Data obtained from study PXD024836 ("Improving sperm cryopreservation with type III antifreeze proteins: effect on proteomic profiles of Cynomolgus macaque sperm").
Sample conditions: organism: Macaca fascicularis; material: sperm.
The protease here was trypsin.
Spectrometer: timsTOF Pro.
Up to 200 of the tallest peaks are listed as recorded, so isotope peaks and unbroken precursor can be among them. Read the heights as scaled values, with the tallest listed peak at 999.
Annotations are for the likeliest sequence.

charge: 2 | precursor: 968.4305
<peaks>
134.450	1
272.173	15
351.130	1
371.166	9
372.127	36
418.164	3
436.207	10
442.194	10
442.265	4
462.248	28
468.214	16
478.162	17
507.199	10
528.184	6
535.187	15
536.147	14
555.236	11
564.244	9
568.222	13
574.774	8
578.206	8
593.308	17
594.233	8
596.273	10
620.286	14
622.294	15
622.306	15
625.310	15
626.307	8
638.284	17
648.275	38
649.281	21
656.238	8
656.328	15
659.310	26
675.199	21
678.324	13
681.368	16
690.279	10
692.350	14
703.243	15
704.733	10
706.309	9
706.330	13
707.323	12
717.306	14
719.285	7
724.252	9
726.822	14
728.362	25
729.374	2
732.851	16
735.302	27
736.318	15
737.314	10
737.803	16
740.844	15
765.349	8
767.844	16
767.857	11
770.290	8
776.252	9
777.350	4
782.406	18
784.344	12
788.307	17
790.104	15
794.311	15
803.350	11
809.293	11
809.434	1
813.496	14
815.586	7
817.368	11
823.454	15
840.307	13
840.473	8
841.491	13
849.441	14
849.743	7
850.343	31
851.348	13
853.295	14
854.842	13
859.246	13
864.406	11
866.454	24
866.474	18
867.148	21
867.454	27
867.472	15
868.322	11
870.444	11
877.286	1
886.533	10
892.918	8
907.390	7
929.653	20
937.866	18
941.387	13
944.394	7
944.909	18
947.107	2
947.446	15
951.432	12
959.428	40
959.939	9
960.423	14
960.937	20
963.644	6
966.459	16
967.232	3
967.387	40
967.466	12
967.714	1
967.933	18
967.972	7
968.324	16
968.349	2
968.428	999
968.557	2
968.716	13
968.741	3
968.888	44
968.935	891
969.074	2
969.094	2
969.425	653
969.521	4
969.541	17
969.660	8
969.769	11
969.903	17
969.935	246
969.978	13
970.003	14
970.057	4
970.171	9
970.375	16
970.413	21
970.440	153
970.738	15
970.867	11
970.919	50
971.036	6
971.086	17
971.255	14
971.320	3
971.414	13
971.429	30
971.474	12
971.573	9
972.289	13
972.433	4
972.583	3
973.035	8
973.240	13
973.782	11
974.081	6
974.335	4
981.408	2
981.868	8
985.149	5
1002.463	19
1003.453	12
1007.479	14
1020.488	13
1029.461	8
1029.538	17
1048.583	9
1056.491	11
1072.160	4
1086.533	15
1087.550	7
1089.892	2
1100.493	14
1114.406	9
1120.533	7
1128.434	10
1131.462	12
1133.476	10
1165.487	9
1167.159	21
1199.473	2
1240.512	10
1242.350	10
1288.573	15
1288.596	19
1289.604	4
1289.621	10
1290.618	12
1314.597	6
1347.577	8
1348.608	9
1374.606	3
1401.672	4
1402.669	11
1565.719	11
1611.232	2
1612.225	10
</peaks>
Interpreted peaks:
* 372.13 = b4
* 462.25 = y4
* 507.20 = a5
* 535.19 = b5
* 625.31 = y5
* 626.31 = y5 isotope
* 648.28 = b6
* 649.28 = b6 isotope
* 678.32 = y6-H2O
* 692.35 = y13-H2O++
* 717.31 = b7-H2O
* 735.30 = b7
* 809.43 = y7
* 849.44 = y8-NH3
* 850.34 = b8
* 851.35 = b8 isotope
* 866.45 = y8
* 867.45 = y8 isotope
* 959.43 = precursor-H2O++
* 959.94 = precursor-H2O++ isotope
* 968.43 = precursor++
* 1029.54 = y9
* 1086.53 = y10
* 1240.51 = b12
* 1288.60 = y12
* 1289.60 = y12 isotope
* 1401.67 = y13
Possible sequences:
- GPGC[Carbamidomethyl]YLSDGYGLAYDLSK (confidence 99%)
Modified residues: carbamidomethylation on C4
Calculated mass: 1934.8720 Da
Mass error: -13.2 ppm
Precursor neutral mass: 1934.846 Da
Order not fixed by the main ion series: G1-C4, D15-K18